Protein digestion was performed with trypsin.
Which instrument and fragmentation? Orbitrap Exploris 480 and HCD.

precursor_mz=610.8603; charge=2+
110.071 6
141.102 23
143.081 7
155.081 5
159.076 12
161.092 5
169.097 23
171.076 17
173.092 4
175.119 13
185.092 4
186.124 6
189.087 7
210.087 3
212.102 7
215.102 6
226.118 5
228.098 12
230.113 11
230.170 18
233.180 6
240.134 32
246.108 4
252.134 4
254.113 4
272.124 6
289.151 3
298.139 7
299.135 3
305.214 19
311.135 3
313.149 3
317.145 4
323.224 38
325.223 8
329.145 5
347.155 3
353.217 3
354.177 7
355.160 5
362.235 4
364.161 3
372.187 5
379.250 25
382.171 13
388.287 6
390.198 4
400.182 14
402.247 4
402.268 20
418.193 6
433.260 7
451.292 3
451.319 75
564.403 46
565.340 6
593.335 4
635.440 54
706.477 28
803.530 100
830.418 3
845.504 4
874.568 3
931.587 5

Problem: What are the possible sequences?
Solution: TSTGAPAAIK(tmtpro)
How sure: 99%

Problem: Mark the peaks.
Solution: int(AP-CO) = 141.102; int(AA) = 143.081; int(TG) = 159.076; a2 = 161.092; int(AP) = 169.097; b2-H2O = 171.076; b2 = 189.087; int(TGA-H2O) = 212.102; int(GAP) = 226.118; int(STG-H2O) = 228.098; int(TGA) = 230.113; int(APA) = 240.134; int(STG) = 246.108; b3-H2O = 272.124; cleaved tag = 305.214; int(STGA) = 317.145; b4-H2O = 329.145; b4 = 347.155; int(PAAI) = 353.217; a5 = 390.198; b5-H2O = 400.182; y5(2+) = 402.268; b5 = 418.193; y1 = 451.319; y2 = 564.403; y3 = 635.440; y4 = 706.477; y5 = 803.530; y6 = 874.568; y7 = 931.587

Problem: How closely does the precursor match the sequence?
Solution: The computed m/z is 610.8621; the error is therefore -3.0 ppm.

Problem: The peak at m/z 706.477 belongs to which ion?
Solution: The peak at m/z 706.477 belongs to y4, i.e. the last 4 residues (AAIK), charge 1+.

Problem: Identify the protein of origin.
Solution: Macrophage-capping protein (CAPG, P40121), residues 128 to 137.

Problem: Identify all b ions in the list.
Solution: b2, b4 and b5.